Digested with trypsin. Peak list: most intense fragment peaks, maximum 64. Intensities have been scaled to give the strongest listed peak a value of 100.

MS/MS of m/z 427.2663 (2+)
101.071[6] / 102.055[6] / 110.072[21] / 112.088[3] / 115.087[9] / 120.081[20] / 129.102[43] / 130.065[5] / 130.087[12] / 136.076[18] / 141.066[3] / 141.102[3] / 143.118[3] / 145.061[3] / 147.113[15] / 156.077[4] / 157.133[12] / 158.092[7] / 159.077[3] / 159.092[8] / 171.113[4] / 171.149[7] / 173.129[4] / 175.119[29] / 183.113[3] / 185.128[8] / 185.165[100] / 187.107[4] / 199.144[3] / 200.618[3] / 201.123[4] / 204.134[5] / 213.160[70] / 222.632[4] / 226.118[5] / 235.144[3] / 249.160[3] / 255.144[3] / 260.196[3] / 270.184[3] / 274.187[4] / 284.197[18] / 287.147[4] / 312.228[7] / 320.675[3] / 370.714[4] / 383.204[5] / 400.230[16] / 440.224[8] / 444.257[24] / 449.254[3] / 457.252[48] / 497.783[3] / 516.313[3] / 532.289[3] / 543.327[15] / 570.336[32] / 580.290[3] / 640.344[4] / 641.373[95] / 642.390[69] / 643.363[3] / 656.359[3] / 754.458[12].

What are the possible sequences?
VLALGPGAR
Confidence: almost certain

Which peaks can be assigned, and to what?
ion	m/z
Imm-R-NH3	112.09
internal-LG-CO	143.12
internal-LA-CO	157.13
y1-NH3	158.09
internal-LG	171.11
y1	175.12
internal-LA	185.13
a2	185.17
y4²⁺	200.62
b2	213.16
internal-PGA	226.12
b3	284.20
y4-NH3	383.20
y4	400.23
y5-NH3	440.22
y5	457.25
y6	570.34
y7	641.37
y8	754.46
Likely co-fragmented peptide: VIVVPTAR/2 at m/z 427.78, with b3 312.23, y4 444.26, y5 543.33, y6 642.39